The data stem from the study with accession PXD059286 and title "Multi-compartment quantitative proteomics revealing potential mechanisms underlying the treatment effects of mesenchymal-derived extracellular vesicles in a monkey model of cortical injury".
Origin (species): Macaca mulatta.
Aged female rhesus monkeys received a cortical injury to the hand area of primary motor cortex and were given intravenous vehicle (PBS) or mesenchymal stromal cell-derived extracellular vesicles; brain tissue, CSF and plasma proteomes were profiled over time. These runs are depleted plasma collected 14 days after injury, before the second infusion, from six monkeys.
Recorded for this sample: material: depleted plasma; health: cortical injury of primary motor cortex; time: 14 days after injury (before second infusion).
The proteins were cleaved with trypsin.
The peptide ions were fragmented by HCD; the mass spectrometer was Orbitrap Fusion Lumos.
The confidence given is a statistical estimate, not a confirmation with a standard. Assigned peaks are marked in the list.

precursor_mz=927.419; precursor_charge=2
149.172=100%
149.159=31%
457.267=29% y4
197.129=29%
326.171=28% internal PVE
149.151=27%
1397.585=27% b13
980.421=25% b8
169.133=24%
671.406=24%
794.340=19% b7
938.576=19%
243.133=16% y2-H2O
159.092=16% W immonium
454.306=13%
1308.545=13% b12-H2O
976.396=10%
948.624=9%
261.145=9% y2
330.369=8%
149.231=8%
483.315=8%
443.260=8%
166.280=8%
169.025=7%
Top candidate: LHDNENAWSGDSAPVEL
Match confidence: probable
Modifications: none
Chemical formula: C79H116N22O30
Calculated monoisotopic mass: 1852.8228 Da
Matched intensity: 35%
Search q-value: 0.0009
Cleavage: one end was not made by the enzyme
Stretches of unproven order: L1-A7, S9-A13, P14-V15, E16-L17